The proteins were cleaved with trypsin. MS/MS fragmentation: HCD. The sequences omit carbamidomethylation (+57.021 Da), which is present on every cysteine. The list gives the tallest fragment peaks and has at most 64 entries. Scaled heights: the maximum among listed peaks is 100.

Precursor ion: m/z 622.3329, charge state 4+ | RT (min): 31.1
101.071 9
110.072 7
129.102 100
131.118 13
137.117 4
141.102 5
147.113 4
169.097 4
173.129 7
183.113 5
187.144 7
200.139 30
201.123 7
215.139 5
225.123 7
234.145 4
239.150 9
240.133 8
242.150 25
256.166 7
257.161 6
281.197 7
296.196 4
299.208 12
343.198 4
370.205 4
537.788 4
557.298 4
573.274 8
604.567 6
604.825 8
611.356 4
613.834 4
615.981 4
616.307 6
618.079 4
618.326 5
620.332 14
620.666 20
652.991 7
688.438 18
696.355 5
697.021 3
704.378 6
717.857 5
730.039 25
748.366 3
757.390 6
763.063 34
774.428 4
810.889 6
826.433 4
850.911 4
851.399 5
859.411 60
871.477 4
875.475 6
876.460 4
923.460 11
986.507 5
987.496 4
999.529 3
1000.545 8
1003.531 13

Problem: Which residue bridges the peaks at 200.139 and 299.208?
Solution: Observed difference: 99.069. Matching residue: valine (V). Residue mass: 99.068.

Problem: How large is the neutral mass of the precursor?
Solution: Result 2485.302 Da; calc: (m/z − 1.00728) × 4.

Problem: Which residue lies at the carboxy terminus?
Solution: That is lysine (K).

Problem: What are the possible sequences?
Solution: AKVTLQKPGESSGEGLRPQMASSK (99%)

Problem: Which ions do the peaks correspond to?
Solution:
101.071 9 Imm-Q
110.072 7 none
129.102 100 y1-18
131.118 13 none
137.117 4 none
141.102 5 b3-18^2+
147.113 4 y1
169.097 4 none
173.129 7 internal VT-28
183.113 5 b2-17
187.144 7 internal TL-28
200.139 30 b2
201.123 7 internal VT
215.139 5 internal TL
225.123 7 none
234.145 4 y2
239.150 9 none
240.133 8 none
242.150 25 internal LQ
256.166 7 none
257.161 6 internal QK
281.197 7 b3-18
296.196 4 none
299.208 12 b3
343.198 4 internal TLQ
370.205 4 none
537.788 4 y10^2+
557.298 4 none
573.274 8 y17^3+
604.567 6 y23^4+
604.825 8 none
611.356 4 none
613.834 4 b12^2+
615.981 4 y18^3+
616.307 6 none
618.079 4 parent-17^4+
618.326 5 parent-17^4+ iso1
620.332 14 none
620.666 20 none
652.991 7 none
688.438 18 none
696.355 5 y20^3+
697.021 3 none
704.378 6 none
717.857 5 y14^2+
730.039 25 y21^3+
748.366 3 y7
757.390 6 none
763.063 34 y22^3+
774.428 4 none
810.889 6 y16^2+
826.433 4 none
850.911 4 none
851.399 5 none
859.411 60 y17^2+
871.477 4 none
875.475 6 none
876.460 4 none
923.460 11 y18^2+
986.507 5 none
987.496 4 y19^2+
999.529 3 none
1000.545 8 none
1003.531 13 none